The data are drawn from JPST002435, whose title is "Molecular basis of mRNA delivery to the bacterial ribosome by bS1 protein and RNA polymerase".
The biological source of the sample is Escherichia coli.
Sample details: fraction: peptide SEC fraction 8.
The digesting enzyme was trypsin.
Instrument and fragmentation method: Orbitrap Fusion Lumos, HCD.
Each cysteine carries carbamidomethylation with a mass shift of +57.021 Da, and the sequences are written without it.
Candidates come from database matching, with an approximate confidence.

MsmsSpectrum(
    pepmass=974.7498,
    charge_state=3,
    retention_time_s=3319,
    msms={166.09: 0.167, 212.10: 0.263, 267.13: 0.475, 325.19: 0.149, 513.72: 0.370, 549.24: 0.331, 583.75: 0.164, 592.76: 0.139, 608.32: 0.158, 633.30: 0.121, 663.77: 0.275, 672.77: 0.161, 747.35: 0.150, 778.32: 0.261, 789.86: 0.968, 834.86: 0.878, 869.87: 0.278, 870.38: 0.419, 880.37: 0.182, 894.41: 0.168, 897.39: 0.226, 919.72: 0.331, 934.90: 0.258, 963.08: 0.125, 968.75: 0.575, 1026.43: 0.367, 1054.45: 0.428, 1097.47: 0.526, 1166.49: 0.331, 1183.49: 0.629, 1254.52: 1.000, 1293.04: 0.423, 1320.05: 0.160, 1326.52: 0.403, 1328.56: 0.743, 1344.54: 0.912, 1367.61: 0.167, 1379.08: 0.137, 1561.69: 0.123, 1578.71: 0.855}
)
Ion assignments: y1 at 166.09, internal-PN at 212.10, y2 at 267.13, internal-PNL at 325.19, b9++ at 513.72, b10++ at 549.24, b11-H2O++ at 583.75, b11++ at 592.76, b6 at 608.32, y6 at 633.30, b12-H2O++ at 663.77, b12++ at 672.77, y7 at 747.35, b14++ at 778.32, y14++ at 789.86, b15++ at 834.86, y15++ at 869.87, b16++ at 870.38, b8-NH3 at 880.37, y8 at 894.41, b8 at 897.39, b17++ at 934.90, parent-H2O+++ at 968.75, b9 at 1026.43, y9 at 1054.45, b10 at 1097.47, b11-H2O at 1166.49, y10 at 1183.49, y11 at 1254.52, b23++ at 1293.04, b24-NH3++ at 1320.05, b12-H2O at 1326.52, b24++ at 1328.56, b12 at 1344.54, y12 at 1367.61, b25++ at 1379.08, y14-NH3 at 1561.69, y14 at 1578.71
Peptide call: NGLHSVCEEASCPNLAECFNHGTATF
Confidence in the match: 99%
Monoisotopic mass: 2921.2167 Da | Error: +3.7 ppm | Explained intensity: 97% | From protein: Lipoyl synthase (lipA, P60718) | Residues: 62-87 | Taxon: Escherichia coli | Specificity: one end was not made by the enzyme